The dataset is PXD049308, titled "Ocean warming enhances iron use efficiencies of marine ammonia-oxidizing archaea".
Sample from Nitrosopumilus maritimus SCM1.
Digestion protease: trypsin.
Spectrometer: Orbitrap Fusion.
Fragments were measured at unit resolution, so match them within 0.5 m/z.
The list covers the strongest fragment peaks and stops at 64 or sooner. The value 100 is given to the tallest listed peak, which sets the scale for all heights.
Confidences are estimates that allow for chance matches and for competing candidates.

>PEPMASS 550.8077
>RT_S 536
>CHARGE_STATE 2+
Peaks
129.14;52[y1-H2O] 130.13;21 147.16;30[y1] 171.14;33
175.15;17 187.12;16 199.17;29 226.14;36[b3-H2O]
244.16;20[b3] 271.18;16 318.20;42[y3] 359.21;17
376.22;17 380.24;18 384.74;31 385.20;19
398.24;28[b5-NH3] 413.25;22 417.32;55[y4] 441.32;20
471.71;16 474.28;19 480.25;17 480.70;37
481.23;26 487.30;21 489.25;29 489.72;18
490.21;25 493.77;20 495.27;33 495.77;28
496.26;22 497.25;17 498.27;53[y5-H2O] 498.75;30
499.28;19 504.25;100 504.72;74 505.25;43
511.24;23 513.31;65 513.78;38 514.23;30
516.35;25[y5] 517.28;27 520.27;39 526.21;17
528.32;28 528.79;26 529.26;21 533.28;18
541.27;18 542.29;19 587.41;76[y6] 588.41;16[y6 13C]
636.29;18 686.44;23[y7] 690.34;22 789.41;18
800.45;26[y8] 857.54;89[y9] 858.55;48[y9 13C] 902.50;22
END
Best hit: GSVGNVAVVGNK 99%
Formula: C46H81N15O16; Error: +2.1 ppm; Matched intensity: 32%; Backbone bonds with an ion: 8 of 11; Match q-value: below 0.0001; Organism: Nitrosopumilus maritimus